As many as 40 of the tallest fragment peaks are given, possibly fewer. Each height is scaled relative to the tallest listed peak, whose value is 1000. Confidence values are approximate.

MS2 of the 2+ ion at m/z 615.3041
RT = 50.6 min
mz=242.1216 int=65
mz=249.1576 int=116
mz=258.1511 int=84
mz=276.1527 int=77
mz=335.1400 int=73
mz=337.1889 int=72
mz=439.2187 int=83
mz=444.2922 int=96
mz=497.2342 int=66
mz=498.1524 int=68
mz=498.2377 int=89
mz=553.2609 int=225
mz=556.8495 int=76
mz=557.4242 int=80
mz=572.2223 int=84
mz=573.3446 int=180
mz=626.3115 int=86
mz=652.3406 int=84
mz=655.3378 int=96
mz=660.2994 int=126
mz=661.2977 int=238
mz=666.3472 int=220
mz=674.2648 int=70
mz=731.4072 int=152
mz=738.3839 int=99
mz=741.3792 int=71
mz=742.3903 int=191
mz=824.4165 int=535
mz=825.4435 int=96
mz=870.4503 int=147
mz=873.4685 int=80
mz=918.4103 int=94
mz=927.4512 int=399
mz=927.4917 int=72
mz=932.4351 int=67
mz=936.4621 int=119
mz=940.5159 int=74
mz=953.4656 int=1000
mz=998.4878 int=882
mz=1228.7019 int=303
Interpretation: YIEGTLNYEK
Probability correct: 0.99
Mass error: -3.2 ppm | Explained intensity: 33% | Bonds covered: 6 of 9 | From protein: Signal recognition particle subunit srp68 (srp68, O74436) | Taxon: Schizosaccharomyces pombe | Precursor neutral mass: 1228.594 Da | Order not fixed by the main ion series: Y1-I2, G4-T5, E9-K10
Fragment ions:
y2	276.1527
y3	439.2187
y4	553.2609
y5	666.3472
y7	824.4165
y8	953.4656
a2	249.1576

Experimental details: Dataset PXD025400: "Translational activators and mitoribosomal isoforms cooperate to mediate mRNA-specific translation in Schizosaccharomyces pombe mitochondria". The specimen is from Schizosaccharomyces pombe 927. Sample conditions: material: mitochondria; extract: anti-cMyc immunoprecipitate. Protein cleavage by trypsin. Measured on timsTOF Pro.